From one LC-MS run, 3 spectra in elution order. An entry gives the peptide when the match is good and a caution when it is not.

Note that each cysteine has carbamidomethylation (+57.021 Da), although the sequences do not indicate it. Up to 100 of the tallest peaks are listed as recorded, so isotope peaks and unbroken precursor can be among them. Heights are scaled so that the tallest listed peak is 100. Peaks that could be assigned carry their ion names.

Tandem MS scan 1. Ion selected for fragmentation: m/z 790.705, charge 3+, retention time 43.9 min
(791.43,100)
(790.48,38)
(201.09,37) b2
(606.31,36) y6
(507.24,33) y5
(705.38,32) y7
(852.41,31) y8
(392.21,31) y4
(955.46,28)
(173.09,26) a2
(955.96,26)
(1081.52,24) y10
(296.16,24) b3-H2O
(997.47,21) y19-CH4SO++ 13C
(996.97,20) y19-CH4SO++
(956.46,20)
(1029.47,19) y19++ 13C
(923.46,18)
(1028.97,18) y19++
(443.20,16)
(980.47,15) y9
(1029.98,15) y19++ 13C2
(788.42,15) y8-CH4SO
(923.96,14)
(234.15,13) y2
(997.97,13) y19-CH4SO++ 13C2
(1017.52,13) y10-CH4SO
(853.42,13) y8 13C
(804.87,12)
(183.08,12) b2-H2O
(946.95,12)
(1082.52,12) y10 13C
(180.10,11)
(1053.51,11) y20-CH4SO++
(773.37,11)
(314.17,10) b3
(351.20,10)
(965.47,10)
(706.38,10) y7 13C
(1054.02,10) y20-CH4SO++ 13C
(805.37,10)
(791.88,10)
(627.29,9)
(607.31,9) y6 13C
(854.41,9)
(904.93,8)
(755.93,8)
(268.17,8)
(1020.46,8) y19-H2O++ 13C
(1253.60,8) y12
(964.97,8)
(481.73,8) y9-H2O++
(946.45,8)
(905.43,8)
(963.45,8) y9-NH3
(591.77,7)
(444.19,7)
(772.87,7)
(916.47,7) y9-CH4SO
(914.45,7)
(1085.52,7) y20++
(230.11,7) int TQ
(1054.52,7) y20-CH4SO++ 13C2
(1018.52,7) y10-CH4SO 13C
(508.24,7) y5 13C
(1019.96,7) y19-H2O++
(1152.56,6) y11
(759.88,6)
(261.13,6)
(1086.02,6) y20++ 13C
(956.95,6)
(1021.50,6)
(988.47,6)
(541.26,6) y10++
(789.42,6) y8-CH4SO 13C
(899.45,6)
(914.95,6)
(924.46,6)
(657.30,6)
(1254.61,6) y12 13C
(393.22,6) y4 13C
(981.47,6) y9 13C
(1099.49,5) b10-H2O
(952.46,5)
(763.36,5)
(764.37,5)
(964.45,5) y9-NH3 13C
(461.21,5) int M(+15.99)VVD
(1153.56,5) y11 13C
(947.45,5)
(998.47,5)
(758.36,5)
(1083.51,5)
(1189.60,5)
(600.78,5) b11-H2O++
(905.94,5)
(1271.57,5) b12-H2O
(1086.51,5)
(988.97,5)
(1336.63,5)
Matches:
#1 EALM(+31.99)TTVHAMTATQM(+15.99)VVDGTSK, uncertain
#2 EALMTTVHAM(+31.99)TATQM(+15.99)VVDGTSK, outside chance
Positional isomers that this scan does not fully resolve.

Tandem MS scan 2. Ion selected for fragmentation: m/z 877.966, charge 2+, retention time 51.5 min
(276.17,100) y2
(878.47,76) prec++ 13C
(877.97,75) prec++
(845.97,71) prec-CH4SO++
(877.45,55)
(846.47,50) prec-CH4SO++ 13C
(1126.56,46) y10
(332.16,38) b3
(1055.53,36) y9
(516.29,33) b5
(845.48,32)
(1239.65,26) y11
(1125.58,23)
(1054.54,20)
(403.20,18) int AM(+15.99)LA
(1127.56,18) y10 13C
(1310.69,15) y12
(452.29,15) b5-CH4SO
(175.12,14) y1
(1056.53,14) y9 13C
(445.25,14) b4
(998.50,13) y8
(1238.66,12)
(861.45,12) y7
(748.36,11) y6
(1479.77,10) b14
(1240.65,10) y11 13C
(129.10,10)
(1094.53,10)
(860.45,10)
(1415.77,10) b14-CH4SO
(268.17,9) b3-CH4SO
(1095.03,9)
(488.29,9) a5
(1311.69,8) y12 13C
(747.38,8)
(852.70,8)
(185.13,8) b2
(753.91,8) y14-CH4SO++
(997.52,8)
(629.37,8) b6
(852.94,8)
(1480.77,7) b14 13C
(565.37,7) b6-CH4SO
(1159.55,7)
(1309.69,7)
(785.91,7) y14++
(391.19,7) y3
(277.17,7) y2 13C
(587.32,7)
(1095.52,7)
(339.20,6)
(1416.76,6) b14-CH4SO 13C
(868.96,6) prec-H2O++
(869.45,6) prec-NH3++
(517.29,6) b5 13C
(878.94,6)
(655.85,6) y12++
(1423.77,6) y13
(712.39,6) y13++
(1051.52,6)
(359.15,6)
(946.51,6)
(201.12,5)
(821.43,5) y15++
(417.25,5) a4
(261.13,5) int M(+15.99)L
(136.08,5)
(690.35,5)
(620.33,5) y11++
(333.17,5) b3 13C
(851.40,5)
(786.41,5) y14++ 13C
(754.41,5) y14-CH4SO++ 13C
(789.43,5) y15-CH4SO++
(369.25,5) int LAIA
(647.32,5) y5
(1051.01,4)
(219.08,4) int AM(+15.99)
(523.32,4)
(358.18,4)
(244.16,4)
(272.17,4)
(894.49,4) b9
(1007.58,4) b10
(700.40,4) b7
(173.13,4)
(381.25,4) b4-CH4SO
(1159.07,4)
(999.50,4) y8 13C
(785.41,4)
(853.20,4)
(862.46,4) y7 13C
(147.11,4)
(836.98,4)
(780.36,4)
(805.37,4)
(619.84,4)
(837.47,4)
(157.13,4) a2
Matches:
#1 IAM(+15.99)LAIAGHLTQQN(+0.98)TR, secure
Chemical formula: C74H127N23O24S | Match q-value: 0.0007

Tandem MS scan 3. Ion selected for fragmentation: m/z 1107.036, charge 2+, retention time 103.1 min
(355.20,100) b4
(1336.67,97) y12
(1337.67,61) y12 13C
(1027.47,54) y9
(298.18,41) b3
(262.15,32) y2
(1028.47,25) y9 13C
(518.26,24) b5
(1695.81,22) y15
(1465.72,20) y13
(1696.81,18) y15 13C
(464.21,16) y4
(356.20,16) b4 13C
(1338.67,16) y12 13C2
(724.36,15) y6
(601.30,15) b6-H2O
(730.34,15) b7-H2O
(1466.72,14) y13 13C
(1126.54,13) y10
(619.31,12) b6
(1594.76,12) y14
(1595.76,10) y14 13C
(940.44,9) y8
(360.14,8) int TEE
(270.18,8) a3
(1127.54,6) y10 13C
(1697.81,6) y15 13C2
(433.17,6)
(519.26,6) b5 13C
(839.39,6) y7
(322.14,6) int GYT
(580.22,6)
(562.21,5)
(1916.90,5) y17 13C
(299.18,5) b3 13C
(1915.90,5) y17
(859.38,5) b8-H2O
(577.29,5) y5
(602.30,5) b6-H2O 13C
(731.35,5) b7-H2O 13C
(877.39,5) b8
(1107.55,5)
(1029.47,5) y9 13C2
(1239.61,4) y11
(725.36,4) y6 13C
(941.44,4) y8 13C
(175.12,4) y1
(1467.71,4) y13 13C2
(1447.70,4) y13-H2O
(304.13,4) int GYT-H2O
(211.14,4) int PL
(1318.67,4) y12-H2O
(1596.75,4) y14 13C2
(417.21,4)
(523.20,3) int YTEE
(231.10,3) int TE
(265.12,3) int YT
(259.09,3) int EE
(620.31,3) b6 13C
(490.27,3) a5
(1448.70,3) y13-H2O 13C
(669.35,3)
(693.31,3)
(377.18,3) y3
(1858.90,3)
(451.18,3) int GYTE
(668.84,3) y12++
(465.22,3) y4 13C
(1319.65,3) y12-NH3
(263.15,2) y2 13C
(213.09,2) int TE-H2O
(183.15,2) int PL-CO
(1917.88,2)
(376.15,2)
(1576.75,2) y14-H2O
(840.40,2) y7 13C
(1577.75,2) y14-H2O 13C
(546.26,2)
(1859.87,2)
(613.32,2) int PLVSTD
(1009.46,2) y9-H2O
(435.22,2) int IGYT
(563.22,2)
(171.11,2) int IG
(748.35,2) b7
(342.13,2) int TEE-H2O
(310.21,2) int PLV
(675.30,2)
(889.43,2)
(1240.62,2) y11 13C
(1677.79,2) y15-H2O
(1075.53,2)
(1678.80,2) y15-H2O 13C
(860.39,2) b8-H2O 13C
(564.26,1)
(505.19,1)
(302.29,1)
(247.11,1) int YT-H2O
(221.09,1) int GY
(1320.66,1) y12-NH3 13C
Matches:
#1 (+27.99)-GVIGYTEEPLVSTDFISDSR, probable
Chemical formula: C97H149N23O36 | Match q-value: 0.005

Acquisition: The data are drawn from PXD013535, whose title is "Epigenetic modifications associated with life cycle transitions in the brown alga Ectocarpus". The sample was taken from Ectocarpus siliculosus. Enzyme used for proteolysis: trypsin. Instrument: Q Exactive HF-X (fragmentation by HCD).